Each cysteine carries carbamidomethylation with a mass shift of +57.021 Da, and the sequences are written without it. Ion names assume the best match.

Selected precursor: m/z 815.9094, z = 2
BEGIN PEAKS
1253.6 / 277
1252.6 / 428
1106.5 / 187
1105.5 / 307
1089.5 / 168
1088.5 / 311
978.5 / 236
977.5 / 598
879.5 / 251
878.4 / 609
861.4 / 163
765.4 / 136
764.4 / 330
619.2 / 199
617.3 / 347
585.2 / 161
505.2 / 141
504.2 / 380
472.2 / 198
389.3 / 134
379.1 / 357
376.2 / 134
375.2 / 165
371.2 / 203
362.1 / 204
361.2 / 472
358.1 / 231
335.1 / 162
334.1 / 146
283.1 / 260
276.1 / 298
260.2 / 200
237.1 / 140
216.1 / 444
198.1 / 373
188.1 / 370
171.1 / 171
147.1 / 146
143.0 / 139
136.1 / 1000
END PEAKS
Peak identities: 136.1 [imm Y] | 147.1 [y1] | 188.1 [a2] | 198.1 [b2-H2O] | 216.1 [b2] | 260.2 [y2] | 361.2 [b3-H2O] | 371.2 [y3-H2O] | 379.1 [b3] | 389.3 [y3] | 504.2 [y4] | 505.2 [y4 M+1] | 617.3 [y5] | 764.4 [y6] | 765.4 [y6 M+1] | 861.4 [y7-NH3] | 878.4 [y7] | 879.5 [y7 M+1] | 977.5 [y8] | 978.5 [y8 M+1] | 1088.5 [y9-NH3] | 1089.5 [y9-NH3 M+1] | 1105.5 [y9] | 1106.5 [y9 M+1] | 1252.6 [y10] | 1253.6 [y10 M+1]
Matches:
1. NTYFQVNFLDELK (confidence 99%)
Modified residues: none
Chemical formula: C76H111N17O23
Theoretical neutral mass: 1629.8039 Da
Error: +0.2 ppm
Bond coverage: 11 of 12
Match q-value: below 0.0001
Neutral mass: 1629.804 Da
Residues whose order the peaks leave open: N1-T2

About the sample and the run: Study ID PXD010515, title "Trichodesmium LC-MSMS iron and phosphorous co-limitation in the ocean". The sample derives from Trichodesmium erythraeum IMS101. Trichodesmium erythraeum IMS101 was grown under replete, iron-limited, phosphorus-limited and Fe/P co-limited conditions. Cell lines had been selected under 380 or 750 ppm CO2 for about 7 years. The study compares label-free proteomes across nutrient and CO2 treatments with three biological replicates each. Sample conditions: strain: IMS101. Peptides were generated by digestion with trypsin. Spectrometer: Orbitrap Fusion. Fragment tolerance: 0.5 m/z.